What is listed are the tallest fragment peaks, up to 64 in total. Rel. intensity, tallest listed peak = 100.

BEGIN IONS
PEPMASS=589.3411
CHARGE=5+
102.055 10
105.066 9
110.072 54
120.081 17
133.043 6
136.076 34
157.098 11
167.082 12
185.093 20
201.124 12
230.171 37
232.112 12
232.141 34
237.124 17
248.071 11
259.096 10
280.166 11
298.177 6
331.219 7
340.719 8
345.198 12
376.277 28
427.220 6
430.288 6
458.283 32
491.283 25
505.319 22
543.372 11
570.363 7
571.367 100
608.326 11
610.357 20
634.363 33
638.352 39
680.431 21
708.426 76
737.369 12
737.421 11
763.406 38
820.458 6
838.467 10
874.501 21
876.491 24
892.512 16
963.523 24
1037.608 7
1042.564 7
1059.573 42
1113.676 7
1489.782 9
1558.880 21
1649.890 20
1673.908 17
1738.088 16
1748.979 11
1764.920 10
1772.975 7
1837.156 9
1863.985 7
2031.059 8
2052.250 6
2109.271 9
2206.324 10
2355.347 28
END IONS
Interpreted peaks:
376.277	y1+
1738.088	y9+
1837.156	y10+
2052.250	y12+
2109.271	y13+
2206.324	y14+
331.219	b1+
608.326	b3+
737.369	b4+
102.055	imm. E
120.081	imm. F
136.076	imm. Y
230.171	tag ion
Top candidate: [TMT6plex]-TYNEPGSQVFK[TMT6plex]DANSIK[TMT6plex]K[TMT6plex] [good]
Chemical formula: C121[13C]16H220N28[15N]4O38
Mass error: +0.2 ppm
From protein: Protein polybromo-1 (PBRM1, Q86U86)
Residues: 261-278
Precursor neutral mass: 2941.669 Da

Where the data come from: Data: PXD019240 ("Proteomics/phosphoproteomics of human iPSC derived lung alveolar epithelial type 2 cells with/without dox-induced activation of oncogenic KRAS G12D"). Source species: Homo sapiens. Experimental condition: strain: iPSC line with NKX2-1 GFP and SFTPC tdTomato reporters; material: iPSC-derived alveolar epithelial type 2 cells; genotype: doxycycline-inducible KRAS G12D in AAVS1; extract: whole proteome; tmt mix: doxycycline vs vehicle. The peptides result from digestion with trypsin. The instrument in this experiment was Q Exactive HF-X. Fragment m/z values are singly charged equivalents where a charge could be assigned, and as recorded otherwise.